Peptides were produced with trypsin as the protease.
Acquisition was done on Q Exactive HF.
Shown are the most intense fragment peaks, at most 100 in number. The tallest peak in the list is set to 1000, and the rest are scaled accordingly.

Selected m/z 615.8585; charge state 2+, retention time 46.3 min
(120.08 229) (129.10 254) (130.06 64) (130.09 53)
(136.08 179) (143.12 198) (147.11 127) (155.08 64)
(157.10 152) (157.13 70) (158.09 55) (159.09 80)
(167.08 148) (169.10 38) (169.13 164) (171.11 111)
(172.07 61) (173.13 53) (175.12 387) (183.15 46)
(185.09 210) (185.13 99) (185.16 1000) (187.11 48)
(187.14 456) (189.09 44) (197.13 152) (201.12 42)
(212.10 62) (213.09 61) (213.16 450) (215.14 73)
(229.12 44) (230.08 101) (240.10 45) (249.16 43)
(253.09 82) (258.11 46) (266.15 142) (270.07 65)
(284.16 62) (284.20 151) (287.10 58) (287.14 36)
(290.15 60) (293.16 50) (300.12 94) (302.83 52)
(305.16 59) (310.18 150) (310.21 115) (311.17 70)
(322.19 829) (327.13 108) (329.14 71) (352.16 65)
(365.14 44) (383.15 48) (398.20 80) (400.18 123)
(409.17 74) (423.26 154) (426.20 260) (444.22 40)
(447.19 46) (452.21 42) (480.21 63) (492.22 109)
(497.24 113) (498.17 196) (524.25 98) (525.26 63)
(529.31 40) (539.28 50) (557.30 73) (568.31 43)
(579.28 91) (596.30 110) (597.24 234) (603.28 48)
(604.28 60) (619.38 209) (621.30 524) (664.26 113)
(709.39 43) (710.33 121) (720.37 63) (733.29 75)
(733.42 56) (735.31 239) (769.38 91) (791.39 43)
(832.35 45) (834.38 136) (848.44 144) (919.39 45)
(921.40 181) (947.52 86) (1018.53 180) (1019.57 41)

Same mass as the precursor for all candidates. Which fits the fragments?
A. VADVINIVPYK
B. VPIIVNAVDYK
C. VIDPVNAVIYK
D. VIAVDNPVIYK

Option D, VIAVDNPVIYK. Tally of matched b and y ions: 5 for A, 4 for B, 5 for C and 10 for D.

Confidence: firm, 99%
Fragment annotation: 129.10 is y1-H2O+ | 130.09 is y1-NH3+ | 136.08 is imm Y | 147.11 is y1+ | 185.16 is a2+ | 213.16 is b2+ | 284.20 is b3+ | 310.18 is y2+ | 310.21 is PVI internal | 327.13 is DNP internal | 329.14 is VDN internal | 400.18 is AVDN internal | 423.26 is y3+ | 426.20 is VDNP internal | 619.38 is y5+ | 709.39 is b7+ | 733.42 is y6+ | 848.44 is y7+ | 947.52 is y8+
Probable co-eluting peptide: NMHDVIGNDGAVPSDFR [z=3] - 175.12 is y1+ | 322.19 is y2+ | 383.15 is b3+ | 498.17 is b4+ | 524.25 is y4+ | 621.30 is y5+ | 710.33 is b6+ | 720.37 is y6+